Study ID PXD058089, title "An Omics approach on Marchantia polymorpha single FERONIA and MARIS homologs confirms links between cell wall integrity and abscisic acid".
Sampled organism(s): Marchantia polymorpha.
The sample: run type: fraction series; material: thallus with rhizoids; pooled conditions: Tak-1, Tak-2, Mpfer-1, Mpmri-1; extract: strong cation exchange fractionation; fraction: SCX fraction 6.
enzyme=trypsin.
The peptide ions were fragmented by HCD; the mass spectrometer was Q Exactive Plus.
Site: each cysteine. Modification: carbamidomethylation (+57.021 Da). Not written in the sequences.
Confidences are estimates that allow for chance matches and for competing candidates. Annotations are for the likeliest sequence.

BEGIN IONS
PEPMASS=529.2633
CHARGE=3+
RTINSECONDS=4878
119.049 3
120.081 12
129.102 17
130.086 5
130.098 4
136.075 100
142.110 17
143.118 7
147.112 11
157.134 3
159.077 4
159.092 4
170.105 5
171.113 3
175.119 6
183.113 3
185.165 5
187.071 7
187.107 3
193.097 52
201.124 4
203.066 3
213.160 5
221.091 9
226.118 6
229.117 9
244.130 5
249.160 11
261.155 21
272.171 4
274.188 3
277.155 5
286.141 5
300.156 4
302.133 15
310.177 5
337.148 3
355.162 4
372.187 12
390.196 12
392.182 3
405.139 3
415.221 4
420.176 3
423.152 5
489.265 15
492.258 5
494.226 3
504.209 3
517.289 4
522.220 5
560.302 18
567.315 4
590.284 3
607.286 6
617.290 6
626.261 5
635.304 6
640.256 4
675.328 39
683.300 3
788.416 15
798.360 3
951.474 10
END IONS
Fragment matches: 147.112 y1 +K, 261.155 y2 +N, 390.196 y3 +E, 489.265 y4 +V, 560.302 y5 +A, 675.328 y6 +D, 788.416 y7 +L, 951.474 y8 +Y, 221.091 b2 +GY, 423.152 b4 +SD, 522.220 b5 +V, 635.304 b6 +L, 798.360 b7 +Y, 129.102 y1-H2O, 130.086 y1-NH3, 244.130 y2-NH3, 372.187 y3-H2O, 405.139 b4-H2O, 504.209 b5-H2O, 617.290 b6-H2O, 193.097 a2, 494.226 a5, 143.118 int(AV-CO), 159.077 int(DA-CO), 171.113 int(AV), 185.165 int(VL-CO), 187.071 int(DA), 201.124 int(LD-CO), 203.066 int(SD), 213.160 int(VL), 229.117 int(LD), 249.160 int(LY-CO), 277.155 int(LY), 286.141 int(DAV), 300.156 int(LDA), 302.133 int(SDV), 392.182 int(YLD), 415.221 int(SDVL), 136.075 imm Y
Shortlist:
1) GYSDVLYLDAVENK (very high, 99%)
Mods: none
Molecular formula: C71H108N16O25
Monoisotopic mass: 1584.7672 Da
Error: +0.6 ppm
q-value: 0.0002
Source protein: Branched-chain-amino-acid aminotransferase (AXG93_3719s1140, A0A176VQ00)
Species: Marchantia polymorpha
Observed mass: 1584.768 Da
Order taken from the database: G1-Y2, S3-D4